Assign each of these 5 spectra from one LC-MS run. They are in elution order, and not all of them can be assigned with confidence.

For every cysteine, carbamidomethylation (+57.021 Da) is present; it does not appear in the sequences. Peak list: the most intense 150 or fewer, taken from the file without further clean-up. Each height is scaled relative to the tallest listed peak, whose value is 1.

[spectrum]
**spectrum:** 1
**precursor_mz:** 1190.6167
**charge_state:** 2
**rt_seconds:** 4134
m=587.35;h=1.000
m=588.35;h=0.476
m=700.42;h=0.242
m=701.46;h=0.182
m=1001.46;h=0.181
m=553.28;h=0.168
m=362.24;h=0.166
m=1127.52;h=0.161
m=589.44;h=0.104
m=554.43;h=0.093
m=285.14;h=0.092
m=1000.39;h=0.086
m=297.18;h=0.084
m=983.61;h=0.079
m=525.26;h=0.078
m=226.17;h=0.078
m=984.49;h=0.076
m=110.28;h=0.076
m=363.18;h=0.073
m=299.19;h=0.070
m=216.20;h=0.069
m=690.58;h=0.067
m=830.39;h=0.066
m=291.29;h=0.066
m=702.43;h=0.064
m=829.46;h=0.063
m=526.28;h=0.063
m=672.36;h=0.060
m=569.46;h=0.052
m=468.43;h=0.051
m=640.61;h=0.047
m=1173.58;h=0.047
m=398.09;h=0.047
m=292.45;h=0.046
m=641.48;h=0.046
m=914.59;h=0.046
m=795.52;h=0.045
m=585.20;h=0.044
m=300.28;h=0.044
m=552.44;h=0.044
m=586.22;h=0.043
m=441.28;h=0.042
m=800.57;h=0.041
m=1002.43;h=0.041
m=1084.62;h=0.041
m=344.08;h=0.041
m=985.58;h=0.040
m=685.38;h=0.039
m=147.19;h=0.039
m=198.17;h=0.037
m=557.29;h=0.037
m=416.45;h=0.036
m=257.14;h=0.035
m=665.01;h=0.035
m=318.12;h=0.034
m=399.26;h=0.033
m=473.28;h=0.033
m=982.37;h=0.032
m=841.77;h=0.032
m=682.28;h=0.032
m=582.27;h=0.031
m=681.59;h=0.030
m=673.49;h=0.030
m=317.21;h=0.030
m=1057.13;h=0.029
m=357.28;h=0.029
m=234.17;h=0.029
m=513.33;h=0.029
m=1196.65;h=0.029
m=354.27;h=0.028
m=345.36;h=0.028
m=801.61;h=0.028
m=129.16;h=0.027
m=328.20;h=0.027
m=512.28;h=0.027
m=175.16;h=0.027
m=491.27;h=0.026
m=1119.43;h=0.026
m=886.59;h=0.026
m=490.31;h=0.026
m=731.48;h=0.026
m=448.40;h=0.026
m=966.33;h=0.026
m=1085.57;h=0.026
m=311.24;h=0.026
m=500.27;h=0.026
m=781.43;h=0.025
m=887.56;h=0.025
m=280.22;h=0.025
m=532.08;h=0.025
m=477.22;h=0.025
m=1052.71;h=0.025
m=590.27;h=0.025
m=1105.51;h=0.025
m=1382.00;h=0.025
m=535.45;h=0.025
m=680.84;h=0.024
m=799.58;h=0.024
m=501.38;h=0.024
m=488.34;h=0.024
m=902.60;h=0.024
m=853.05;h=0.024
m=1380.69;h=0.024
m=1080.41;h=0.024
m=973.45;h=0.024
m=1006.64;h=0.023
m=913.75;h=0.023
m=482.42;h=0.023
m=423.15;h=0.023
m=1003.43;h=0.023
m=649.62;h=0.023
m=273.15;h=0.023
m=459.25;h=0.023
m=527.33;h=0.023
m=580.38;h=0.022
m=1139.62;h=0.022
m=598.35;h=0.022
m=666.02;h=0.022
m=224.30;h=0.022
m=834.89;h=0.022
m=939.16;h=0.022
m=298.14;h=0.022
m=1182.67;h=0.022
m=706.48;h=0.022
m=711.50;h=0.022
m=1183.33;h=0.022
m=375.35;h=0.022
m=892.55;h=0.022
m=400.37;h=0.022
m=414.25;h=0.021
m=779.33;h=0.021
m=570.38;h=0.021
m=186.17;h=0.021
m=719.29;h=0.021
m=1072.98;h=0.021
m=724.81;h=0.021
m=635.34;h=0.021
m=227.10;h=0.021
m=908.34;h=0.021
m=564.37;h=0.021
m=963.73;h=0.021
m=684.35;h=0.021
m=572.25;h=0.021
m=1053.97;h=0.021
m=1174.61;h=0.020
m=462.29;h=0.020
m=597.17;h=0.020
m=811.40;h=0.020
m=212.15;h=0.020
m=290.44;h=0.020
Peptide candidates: {"SQTVHFQ[+0.9840]GNPVTVANVIPQAGSK": "possible", "SQTVHFQGNPVTVANVIPQ[+0.9840]AGSK": "unlikely"}
Identified fragments for the leading candidate: y1-H2O = 129.16, y1 = 147.19, b2-H2O = 198.17, y2 = 234.17, y3-H2O = 273.15, y3 = 291.29, b3-H2O = 299.19, b3 = 317.21, y4 = 362.24, y5-NH3 = 473.28, y5 = 490.31, a5 = 525.26, b5 = 553.28, y6 = 587.35, y6 M+1 = 588.35, a6 = 672.36, b6 or y7 = 700.42, y8 = 799.58, b7-H2O = 811.40, b7 = 829.46, b9 = 1000.39, b10-NH3 = 1080.41, b11 = 1196.65

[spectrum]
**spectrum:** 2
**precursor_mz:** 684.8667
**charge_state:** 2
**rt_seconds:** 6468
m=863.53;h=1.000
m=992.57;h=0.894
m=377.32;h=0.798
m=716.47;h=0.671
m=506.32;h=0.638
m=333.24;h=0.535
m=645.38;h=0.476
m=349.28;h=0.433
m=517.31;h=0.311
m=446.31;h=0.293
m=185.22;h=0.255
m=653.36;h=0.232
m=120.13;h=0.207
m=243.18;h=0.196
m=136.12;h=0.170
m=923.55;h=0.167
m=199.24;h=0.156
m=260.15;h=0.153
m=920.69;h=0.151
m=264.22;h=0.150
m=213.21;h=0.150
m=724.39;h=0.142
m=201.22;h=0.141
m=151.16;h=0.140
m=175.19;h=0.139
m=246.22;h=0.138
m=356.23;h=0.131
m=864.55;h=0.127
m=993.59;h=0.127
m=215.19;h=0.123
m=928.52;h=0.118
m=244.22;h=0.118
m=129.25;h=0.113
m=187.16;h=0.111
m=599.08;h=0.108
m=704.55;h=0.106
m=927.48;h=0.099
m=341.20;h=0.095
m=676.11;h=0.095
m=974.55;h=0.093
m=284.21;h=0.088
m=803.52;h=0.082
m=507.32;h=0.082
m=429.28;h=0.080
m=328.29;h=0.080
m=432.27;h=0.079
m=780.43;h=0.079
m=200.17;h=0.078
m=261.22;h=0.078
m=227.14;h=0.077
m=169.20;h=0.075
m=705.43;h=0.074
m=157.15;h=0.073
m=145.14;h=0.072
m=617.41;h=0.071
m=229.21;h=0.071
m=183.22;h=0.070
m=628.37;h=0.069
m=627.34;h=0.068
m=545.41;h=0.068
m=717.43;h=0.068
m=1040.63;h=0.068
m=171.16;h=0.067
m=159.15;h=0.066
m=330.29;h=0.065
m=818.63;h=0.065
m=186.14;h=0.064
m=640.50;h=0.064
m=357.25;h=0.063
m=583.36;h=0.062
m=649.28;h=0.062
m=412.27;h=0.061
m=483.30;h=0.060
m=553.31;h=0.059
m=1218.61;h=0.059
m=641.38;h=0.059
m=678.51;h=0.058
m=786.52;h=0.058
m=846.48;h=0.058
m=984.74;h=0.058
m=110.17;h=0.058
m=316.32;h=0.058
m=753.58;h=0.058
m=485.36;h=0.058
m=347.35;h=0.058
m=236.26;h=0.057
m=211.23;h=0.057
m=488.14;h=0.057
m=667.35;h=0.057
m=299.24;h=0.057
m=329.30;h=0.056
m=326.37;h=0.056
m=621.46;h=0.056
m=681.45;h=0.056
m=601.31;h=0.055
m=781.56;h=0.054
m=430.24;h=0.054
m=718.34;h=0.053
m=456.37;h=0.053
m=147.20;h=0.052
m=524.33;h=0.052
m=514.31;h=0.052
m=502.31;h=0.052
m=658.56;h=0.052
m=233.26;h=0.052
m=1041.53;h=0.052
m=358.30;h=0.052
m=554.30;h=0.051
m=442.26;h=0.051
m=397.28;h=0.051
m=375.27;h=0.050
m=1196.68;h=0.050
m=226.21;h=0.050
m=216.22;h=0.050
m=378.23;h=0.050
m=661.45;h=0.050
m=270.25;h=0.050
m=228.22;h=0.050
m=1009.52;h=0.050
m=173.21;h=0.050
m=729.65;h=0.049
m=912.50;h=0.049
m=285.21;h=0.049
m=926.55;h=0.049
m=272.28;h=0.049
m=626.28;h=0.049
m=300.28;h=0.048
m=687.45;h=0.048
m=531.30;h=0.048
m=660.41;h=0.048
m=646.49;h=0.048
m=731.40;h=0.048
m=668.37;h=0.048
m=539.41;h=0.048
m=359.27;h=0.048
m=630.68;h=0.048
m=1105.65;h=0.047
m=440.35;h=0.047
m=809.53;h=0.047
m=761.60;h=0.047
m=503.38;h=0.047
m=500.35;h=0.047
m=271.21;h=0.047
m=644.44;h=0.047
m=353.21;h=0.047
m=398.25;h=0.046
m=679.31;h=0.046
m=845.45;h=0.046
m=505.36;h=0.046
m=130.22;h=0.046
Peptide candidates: unassigned

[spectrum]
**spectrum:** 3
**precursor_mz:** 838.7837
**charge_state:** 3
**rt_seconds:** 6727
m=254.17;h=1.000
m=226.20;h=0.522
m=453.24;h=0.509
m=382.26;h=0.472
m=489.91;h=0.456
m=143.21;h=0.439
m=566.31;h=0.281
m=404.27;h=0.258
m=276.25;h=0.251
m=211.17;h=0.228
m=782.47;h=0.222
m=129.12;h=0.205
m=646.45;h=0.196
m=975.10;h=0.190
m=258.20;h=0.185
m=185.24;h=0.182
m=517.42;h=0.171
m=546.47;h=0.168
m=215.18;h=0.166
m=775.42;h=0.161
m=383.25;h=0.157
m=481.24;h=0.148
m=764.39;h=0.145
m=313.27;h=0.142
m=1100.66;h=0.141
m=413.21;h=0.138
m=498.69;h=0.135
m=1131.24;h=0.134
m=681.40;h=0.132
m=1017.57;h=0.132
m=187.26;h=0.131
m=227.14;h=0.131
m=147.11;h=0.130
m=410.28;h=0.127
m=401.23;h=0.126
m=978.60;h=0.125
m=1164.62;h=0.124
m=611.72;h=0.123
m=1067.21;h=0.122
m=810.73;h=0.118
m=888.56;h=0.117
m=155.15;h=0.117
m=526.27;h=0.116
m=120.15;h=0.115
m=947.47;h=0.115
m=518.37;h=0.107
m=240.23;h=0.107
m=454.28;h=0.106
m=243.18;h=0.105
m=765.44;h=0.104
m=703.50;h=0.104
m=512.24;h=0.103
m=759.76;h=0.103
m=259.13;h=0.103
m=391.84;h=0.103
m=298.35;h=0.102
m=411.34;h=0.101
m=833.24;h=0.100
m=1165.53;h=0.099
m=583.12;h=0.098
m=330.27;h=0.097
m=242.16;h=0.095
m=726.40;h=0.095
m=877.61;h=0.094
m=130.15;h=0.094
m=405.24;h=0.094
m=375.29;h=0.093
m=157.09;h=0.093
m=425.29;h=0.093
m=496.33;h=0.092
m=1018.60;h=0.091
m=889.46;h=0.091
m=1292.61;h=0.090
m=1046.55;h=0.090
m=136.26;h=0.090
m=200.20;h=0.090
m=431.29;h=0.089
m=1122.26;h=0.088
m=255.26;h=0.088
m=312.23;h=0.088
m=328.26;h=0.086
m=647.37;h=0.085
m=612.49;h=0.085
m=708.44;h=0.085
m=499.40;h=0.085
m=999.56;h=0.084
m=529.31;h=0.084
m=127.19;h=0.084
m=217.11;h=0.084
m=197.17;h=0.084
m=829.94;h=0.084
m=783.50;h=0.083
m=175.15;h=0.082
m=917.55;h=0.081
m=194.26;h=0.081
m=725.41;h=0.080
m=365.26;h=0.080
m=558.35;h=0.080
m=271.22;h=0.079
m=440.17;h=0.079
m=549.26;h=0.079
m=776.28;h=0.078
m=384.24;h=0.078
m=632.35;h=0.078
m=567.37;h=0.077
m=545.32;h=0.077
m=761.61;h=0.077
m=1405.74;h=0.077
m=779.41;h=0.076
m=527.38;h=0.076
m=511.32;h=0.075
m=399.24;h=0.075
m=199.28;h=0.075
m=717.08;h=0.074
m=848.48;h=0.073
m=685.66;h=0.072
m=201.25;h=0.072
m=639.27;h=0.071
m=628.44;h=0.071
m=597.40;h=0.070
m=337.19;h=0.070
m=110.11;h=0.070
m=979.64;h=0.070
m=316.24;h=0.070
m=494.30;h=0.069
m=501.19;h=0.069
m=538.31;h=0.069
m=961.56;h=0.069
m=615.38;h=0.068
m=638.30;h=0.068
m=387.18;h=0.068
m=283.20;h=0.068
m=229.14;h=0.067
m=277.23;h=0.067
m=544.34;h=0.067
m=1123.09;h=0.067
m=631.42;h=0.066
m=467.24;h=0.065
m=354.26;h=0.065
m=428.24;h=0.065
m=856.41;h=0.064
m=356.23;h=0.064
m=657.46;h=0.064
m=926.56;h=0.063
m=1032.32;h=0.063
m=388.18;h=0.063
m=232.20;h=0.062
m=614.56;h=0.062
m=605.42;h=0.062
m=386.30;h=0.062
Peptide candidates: {"[+26.0157]-VQQAIDTITLLQM[+15.9949]EIEELKEK": "probable"}
Modified residues: an acetaldehyde adduct on the N-terminus and oxidation on M13
Identified fragments: y1-H2O = 129.12, y1 = 147.11, a2 = 226.20, b2 = 254.17, y2-H2O = 258.20, y2 = 276.25, a3 = 354.26, b3-NH3 = 365.26, b3 = 382.26, b3 M+1 = 383.25, y3-H2O = 386.30, y3 = 404.27, y3 M+1 = 405.24, a4 = 425.29, b4 = 453.24, b4 M+1 = 454.28, y4-H2O = 499.40, y4 = 517.42, b10-H2O++ = 546.47, b5 = 566.31, b5 M+1 = 567.37, y5-H2O = 628.44, y5 = 646.45, y5 M+1 = 647.37, b6 = 681.40, y11++ = 703.50, b7-H2O = 764.39, y6 = 775.42, y6 M+1 = 776.28, b7 = 782.47, b7 M+1 = 783.50, y13++ = 810.73, y7 = 888.56, y15++ = 917.55, y16++ = 975.10, b9-H2O = 978.60, b9-H2O M+1 = 979.64, b17++ or y8-H2O = 999.56, y8 = 1017.57, y8 M+1 = 1018.60, y18++ = 1067.21, y19++ = 1131.24, y9 = 1164.62, y9 M+1 = 1165.53, y10 = 1292.61, y11 = 1405.74

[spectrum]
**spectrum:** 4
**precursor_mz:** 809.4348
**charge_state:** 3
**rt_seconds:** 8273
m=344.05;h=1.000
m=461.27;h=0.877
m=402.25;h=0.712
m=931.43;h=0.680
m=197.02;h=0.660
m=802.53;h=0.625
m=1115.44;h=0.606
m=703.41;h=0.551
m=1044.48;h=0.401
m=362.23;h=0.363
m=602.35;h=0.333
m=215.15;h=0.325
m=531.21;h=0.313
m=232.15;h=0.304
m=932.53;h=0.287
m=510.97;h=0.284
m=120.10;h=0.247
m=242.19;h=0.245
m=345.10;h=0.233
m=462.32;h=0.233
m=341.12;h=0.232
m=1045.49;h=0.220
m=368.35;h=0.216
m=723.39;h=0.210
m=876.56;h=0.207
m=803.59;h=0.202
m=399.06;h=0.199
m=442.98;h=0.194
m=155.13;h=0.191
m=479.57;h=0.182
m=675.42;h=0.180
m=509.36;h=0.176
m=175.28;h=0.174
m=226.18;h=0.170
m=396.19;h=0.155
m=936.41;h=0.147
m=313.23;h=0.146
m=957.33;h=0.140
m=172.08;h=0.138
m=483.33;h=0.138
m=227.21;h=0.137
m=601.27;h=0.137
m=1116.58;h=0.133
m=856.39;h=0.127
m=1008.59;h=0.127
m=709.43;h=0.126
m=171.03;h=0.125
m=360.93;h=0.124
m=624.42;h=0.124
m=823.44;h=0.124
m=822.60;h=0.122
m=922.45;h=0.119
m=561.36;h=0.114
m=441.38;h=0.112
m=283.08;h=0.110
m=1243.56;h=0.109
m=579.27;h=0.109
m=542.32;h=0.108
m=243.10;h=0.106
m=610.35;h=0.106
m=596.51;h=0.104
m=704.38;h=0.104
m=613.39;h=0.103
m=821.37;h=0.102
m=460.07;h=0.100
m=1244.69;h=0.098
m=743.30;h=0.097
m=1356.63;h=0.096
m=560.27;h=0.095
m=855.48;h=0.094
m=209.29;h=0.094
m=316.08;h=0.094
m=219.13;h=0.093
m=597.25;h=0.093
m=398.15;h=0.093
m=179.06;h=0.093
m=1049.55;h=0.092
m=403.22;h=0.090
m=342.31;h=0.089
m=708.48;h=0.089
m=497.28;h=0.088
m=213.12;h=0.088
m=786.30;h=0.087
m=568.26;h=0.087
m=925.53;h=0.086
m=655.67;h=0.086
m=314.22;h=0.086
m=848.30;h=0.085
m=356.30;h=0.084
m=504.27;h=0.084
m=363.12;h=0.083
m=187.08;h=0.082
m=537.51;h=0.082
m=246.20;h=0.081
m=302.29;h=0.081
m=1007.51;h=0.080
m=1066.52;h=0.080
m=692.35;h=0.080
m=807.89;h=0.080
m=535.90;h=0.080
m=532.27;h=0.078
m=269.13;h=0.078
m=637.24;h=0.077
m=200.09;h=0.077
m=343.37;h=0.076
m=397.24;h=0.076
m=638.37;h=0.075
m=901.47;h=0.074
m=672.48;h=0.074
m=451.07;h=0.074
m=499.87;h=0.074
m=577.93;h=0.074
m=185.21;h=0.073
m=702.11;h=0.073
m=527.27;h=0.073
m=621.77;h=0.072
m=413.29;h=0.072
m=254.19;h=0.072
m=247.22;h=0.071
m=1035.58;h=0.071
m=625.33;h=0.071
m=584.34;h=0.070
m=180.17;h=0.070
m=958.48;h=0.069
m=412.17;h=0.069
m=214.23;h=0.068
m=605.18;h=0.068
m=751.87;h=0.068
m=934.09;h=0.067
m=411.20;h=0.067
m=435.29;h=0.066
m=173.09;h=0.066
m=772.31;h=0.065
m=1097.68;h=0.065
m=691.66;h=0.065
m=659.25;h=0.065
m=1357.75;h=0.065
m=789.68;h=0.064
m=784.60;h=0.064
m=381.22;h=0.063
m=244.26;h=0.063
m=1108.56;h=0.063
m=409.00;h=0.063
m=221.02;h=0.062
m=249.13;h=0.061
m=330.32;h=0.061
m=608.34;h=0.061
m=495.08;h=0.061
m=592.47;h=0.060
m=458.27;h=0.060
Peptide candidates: {"[+42.0106]-ATFVVDPQGIIQAIEVTAEGIGR": "probable"}
Modified residues: acetylation on the N-terminus
Identified fragments: imm F = 120.10, y1 = 175.28, a2 = 187.08, b2-H2O = 197.02, b2 = 215.15, y2 = 232.15, b3 = 362.23, b3 M+1 = 363.12, y4 = 402.25, y4 M+1 = 403.22, b4 = 461.27, b4 M+1 = 462.32, y5 = 531.21, y5 M+1 = 532.27, b5-H2O = 542.32, b5 = 560.27, y6-H2O = 584.34, b11++ = 592.47, y6 = 602.35, b6 = 675.42, y7 = 703.41, y7 M+1 = 704.38, b7 = 772.31, y8 = 802.53, y8 M+1 = 803.59, y17++ = 876.56, y9 = 931.43, y9 M+1 = 932.53, y18++ = 934.09, y10 = 1044.48, y10 M+1 = 1045.49, y11 = 1115.44, y11 M+1 = 1116.58, y12 = 1243.56, y12 M+1 = 1244.69, y13 = 1356.63, y13 M+1 = 1357.75

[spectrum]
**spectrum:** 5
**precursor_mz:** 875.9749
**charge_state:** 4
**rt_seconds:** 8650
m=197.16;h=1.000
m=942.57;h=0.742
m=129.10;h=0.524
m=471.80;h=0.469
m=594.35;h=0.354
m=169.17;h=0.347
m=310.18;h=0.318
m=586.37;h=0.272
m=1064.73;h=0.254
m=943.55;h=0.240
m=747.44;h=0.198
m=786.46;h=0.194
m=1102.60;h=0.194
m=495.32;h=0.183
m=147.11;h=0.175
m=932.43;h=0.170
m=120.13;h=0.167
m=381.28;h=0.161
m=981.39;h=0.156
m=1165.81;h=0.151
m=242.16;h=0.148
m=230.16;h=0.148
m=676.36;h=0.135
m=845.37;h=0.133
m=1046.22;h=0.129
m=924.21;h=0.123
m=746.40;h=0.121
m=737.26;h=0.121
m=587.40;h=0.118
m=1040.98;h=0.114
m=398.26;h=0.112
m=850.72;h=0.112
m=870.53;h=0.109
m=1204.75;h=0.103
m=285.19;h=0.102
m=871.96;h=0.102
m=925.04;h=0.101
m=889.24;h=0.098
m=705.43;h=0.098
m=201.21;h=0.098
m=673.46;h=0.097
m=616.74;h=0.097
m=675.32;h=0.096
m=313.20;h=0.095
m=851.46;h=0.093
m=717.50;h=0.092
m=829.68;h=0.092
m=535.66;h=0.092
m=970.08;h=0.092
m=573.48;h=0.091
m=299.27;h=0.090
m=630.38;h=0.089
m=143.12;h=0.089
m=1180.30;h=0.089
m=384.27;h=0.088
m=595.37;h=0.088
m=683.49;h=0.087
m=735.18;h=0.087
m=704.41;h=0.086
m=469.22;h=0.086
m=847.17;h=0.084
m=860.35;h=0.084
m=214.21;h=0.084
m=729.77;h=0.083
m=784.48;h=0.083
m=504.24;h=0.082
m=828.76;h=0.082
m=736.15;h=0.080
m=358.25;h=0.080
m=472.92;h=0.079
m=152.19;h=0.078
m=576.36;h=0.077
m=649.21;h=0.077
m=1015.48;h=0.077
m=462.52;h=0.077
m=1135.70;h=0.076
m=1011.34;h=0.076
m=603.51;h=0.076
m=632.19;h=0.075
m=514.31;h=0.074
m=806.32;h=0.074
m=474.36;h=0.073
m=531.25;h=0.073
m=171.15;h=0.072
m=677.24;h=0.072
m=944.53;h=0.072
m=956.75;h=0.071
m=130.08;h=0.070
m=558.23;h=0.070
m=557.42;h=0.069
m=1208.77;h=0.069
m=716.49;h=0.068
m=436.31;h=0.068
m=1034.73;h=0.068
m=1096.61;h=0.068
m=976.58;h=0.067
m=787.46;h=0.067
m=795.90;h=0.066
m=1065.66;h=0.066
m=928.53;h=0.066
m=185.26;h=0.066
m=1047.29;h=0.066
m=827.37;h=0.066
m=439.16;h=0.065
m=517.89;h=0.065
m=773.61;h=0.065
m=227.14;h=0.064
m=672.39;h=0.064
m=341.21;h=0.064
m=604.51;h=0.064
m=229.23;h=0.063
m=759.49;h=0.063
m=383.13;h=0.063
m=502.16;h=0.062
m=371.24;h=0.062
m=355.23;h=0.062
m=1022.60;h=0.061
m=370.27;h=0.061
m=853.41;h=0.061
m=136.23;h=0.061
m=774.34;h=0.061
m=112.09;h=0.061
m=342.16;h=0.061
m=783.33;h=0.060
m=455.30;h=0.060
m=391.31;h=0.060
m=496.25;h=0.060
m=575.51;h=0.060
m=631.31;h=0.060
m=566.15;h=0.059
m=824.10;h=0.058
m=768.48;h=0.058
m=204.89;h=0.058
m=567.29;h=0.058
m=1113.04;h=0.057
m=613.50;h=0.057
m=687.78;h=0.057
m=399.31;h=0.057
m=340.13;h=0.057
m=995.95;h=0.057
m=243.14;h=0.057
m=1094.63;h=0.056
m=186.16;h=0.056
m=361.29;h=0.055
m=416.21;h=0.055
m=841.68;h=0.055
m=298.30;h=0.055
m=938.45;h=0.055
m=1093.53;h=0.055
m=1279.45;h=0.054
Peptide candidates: {"[+26.0157]-VAIANVLKEEGFIEDFKVEGDTKPELELTLK": "probable"}
Modified residues: an acetaldehyde adduct on the N-terminus
Identified fragments: imm F = 120.13, y1-H2O = 129.10, y1 = 147.11, a2 = 169.17, b2 = 197.16, y2-H2O = 242.16, b3 = 310.18, y3 = 361.29, b4 = 381.28, y8++ = 471.80, y4 = 474.36, b5 = 495.32, b5 M+1 = 496.25, y5-NH3 or y10++ = 586.37, b6 = 594.35, b6 M+1 = 595.37, y6 = 716.49, y14++ = 786.46, y7 = 845.37, y15++ = 850.72, y16++ = 924.21, y24+++ = 932.43, y8 = 942.57, y8 M+1 = 943.55, y17++ = 981.39, y18++ = 1046.22, y19++ or y29+++ = 1102.60, b21++ = 1165.81, y21++ = 1204.75

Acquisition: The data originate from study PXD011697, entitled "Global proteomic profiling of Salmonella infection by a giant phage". Recorded for this sample: organism: Salmonella enterica serovar Typhimurium; material: cells; medium: M9CA medium with glucose. Protein cleavage by trypsin. The data come from Orbitrap Fusion Lumos. Fragment tolerance: 0.5 m/z.